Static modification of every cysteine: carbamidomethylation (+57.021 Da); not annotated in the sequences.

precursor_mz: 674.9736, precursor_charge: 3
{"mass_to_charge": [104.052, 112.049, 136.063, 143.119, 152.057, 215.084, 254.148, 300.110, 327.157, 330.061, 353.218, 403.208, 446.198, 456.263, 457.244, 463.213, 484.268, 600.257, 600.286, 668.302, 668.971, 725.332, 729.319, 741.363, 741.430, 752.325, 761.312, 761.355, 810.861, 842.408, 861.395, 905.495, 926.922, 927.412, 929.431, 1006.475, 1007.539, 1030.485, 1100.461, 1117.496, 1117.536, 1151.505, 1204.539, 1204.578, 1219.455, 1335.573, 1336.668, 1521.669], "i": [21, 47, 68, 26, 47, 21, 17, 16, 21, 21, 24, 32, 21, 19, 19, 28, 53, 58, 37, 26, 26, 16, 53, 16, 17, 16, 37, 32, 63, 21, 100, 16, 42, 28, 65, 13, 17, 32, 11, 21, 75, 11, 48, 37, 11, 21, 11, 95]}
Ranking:
1. GLMTVGEMSSTSLEHCQR [99%]
Modifications: only the fixed ones; Theoretical neutral mass: 2021.8969 Da; Bonds covered: 13 of 17; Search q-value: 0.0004; From protein: Trehalose-6-phosphate hydrolase (treC, P28904); Location: 245-262; Species: Escherichia coli; Measured neutral mass: 2021.899 Da; Order taken from the database: G1-L2, G6-E7, C16-R18
Peak assignments: 861.395 [y15²⁺]; 1521.669 [y13]; 929.431 [y7]; 810.861 [y14²⁺]; 600.257 [y4]; 484.268 [b5-H2O]; 729.319 [y5]; 1204.539 [y10]; 926.922 [y16²⁺]; 761.312 [y13²⁺]; 403.208 [b4]; 1030.485 [y8]; 463.213 [y3]; 143.119 [a2]; 668.302 [y11²⁺]; 668.971 [precursor-H2O³⁺]; 104.052 [immonium M]; 842.408 [y6]; 1117.496 [y9]; 1335.573 [y11]; 752.325 [y13-H2O²⁺]; 1100.461 [y9-NH3]

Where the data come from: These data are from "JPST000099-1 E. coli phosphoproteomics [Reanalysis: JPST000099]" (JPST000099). Sample origin: Escherichia coli. Sample conditions: extract: phosphopeptide enrichment. Peptides were generated by digestion with trypsin. Recorded on TripleTOF 5600.